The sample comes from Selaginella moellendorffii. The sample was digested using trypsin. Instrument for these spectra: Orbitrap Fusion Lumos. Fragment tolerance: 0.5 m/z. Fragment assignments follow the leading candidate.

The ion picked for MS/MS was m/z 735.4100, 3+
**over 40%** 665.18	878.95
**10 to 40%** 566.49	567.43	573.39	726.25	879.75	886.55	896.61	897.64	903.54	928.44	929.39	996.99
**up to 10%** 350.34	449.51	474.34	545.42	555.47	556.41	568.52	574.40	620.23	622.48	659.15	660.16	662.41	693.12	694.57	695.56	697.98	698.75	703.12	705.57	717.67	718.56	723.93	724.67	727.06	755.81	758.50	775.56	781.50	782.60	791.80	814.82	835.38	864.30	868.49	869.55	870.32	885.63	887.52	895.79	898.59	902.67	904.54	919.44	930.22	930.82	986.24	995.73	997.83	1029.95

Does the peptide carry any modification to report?
No, there is none to report.

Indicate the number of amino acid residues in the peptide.
Residues: 21.

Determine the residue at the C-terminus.
K = lysine.

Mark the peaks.
350.34,b(3)
665.18,y(19)+++
878.95,y(17)++
885.63,y(8)
928.44,y(18)++
996.99,y(19)++

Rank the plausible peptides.
- LVHVSSAGVTRPDRPGLDLSK	99%

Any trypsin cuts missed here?
No site was missed.

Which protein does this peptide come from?
NAD(P)-binding domain-containing protein (SELMODRAFT_175261, D8RXV5), residues 426 to 446.

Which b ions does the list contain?
b3.